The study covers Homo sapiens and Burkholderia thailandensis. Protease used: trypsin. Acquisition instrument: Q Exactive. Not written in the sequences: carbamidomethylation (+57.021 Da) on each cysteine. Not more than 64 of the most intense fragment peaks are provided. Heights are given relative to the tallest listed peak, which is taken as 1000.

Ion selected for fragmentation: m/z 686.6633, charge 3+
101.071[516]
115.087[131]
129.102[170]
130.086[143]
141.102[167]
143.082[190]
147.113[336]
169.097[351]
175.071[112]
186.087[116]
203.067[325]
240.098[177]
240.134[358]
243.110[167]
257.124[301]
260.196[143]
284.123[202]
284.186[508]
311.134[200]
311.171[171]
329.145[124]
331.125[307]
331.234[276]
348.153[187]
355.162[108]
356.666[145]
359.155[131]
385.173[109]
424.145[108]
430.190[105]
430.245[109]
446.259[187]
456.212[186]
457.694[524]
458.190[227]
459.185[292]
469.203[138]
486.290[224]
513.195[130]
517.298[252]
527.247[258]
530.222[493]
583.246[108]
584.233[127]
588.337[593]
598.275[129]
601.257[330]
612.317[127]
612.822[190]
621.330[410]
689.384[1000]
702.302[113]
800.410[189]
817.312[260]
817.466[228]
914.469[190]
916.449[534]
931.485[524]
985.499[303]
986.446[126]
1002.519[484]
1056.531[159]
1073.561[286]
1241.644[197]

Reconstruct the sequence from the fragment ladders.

With a charge of 3+, the precursor at m/z 686.6633 amounts to 2056.968 Da as a neutral molecule.

With water plus a proton (19.018) as the starting point, the y ladder from the C-terminus reads:
y1 147.113: +128.095 = K
y2 260.196: +113.083 = L/I
y3 331.234: +71.038 = A
y4 446.259: +115.025 = D
y5 517.298: +71.039 = A
y6 588.337: +71.039 = A
y7 689.384: +101.047 = T
y9 931.485: +242.101 = a gap consistent with N + Q
y10 1002.519: +71.034 = A
y11 1073.561: +71.042 = A
y13 1241.644: +168.083 = a gap consistent with A + P
Step from the last y ion to MH+: 816.33 = an unresolved gap

b series | from N-terminus | start H+ (1.007):
b2 203.067: +202.060 = a gap consistent with A + M, or D + S
b3 331.125: +128.058 = Q
b4 459.185: +128.060 = Q
b5 530.222: +71.037 = A
b6 601.257: +71.035 = A
b7 702.302: +101.045 = T

The complement of y 1241.644 lies 115.04 from b 702.302: D

The steps fix <202.060>QQAATD<168.083>AA<242.101>TAADALK, where a mass stands for residues that they leave open. Mass does not tell L from I, so L stands for either.

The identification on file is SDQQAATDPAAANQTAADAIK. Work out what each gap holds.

SD accounts for the 202.060 gap (calc. 202.059).
PA accounts for the 168.083 gap (calc. 168.090).
NQ accounts for the 242.101 gap (calc. 242.102).
The peptide's calculated mass is 2056.966 Da.

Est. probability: 0.99
Fragment annotation: 101.071 imm. Q, 115.087 internal-AA-CO, 129.102 y1-H2O, 130.086 y1-NH3, 141.102 internal-PA-CO, 143.082 internal-AA, 147.113 y1, 169.097 internal-PA, 175.071 a2, 186.087 internal-AN, 203.067 b2, 240.134 internal-PAA, 243.110 internal-NQ, 257.124 internal-QQ, 260.196 y2, 284.123 internal-DPA, 311.171 internal-PAAA, 329.145 internal-AADA, 331.125 b3, 331.234 y3, 355.162 internal-DPAA, 359.155 internal-AATD, 385.173 internal-ATDP, 446.259 y4, 459.185 b4, 513.195 b5-NH3, 517.298 y5, 530.222 b5, 583.246 b6-H2O, 584.233 b6-NH3, 588.337 y6, 601.257 b6, 612.317 y13-H2O^2, 612.822 y13-NH3^2, 621.330 y13^2, 689.384 y7, 702.302 b7, 800.410 y17^2, 914.469 y9-NH3, 931.485 y9, 985.499 y10-NH3, 1002.519 y10, 1056.531 y11-NH3, 1073.561 y11, 1241.644 y13